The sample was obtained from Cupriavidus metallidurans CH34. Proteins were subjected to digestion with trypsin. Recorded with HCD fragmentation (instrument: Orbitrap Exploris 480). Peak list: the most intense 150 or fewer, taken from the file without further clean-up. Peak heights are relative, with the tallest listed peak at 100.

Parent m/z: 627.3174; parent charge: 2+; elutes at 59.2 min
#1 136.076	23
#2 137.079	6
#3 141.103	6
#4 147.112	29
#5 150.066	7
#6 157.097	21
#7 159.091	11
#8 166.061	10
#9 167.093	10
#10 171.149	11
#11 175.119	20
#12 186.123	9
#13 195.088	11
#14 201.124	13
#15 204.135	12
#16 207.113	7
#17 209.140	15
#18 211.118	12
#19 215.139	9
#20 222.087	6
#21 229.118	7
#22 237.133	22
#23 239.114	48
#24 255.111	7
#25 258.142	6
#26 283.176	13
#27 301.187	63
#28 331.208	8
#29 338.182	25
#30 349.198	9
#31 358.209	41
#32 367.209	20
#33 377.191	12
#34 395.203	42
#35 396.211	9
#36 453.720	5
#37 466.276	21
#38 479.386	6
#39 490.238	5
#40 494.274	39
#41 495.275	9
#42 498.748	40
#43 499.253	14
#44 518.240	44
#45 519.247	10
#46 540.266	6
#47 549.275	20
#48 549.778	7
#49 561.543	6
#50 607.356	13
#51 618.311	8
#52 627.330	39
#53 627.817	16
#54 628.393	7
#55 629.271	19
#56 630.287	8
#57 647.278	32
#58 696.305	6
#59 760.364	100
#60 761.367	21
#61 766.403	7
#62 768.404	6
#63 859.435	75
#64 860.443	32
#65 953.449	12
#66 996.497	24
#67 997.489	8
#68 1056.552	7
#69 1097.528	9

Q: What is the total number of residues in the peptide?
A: The peptide has 12 residues.

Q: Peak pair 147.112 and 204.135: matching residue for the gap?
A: The separation is 57.023, consistent with glycine (G) at residue mass 57.021.

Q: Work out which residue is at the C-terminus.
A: It is lysine (K).

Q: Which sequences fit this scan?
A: GVTHVIEC[+57.0215]GPGK
Chance of being right: 99%

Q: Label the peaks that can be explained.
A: 147.112 y1; 157.097 b2; 186.123 y2-H2O; 201.124 internal VT; 204.135 y2; 209.140 internal HV-CO; 211.118 internal TH-CO; 237.133 internal HV; 239.114 internal TH; 258.142 b3; 283.176 y3-H2O; 301.187 y3; 338.182 internal VTH; 358.209 y4; 367.209 a4; 377.191 b4-H2O; 395.203 b4; 466.276 a5; 490.238 y9-NH3 2+; 494.274 b5; 495.275 b5 M+1; 498.748 y9 2+; 499.253 y9 2+ M+1; 518.240 y5; 519.247 y5 M+1; 540.266 y10-H2O 2+; 549.275 y10 2+; 549.778 y10 2+ M+1; 607.356 b6; 618.311 precursor-H2O 2+; 629.271 y6-H2O; 647.278 y6; 760.364 y7; 761.367 y7 M+1; 859.435 y8; 860.443 y8 M+1; 953.449 b9; 996.497 y9; 1097.528 y10